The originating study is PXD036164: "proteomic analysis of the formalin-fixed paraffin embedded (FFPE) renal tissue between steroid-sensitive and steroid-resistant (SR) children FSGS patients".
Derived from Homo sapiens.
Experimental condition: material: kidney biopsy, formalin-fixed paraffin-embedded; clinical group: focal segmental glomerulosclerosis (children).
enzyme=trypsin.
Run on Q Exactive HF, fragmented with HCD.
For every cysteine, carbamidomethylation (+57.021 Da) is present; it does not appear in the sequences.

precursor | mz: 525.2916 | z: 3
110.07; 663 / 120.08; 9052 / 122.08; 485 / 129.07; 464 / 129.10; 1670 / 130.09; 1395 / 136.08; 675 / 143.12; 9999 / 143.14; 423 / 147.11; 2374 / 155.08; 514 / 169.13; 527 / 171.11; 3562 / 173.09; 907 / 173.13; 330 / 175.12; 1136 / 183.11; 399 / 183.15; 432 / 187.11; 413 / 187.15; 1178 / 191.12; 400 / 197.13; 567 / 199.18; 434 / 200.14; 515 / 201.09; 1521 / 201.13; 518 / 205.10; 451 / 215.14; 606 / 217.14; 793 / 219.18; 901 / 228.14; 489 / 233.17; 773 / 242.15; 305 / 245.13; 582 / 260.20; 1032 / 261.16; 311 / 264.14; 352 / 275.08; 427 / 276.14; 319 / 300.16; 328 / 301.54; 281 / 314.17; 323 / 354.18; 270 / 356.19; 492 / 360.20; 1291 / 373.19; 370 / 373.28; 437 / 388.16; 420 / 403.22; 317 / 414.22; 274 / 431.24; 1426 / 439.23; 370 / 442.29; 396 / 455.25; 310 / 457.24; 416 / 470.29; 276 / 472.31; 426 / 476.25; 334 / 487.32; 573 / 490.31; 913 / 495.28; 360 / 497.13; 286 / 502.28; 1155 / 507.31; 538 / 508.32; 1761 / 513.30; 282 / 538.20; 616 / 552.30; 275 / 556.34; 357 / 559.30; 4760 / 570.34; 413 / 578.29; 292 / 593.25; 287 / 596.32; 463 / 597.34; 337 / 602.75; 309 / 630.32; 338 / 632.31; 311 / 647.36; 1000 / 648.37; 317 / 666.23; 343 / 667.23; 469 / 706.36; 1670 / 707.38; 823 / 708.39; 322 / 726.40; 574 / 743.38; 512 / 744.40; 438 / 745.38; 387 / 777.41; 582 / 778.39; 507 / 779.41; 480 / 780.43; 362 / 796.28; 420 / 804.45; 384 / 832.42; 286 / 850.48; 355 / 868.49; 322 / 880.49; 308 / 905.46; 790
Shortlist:
- TLNQLVGAAFGAAGQR [high, 99%]
Monoisotopic mass: 1572.8372 Da | Matched intensity: 33% | Bond coverage: 11 of 15 | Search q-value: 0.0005 | Measured neutral mass: 1572.853 Da | Termini: one end was not made by the enzyme
Peak identities: y(1) (175.12) | y(3) (360.20) | y(4) (431.24) | y(5) (502.28) | y(6) (559.30) | y(7) (706.36) | y(8) (777.41) | y(10) (905.46) | b(2) (215.14) | b(4) (457.24) | b(5) (570.34) | b(9) (868.49) | b(2)-H2O (197.13) | b(4)-H2O (439.23) | b(8)-NH3 (780.43) | b(9)-H2O (850.48) | a(2) (187.15) | internal-VGA (228.14) | internal-LNQ (356.19) | imm F (120.08)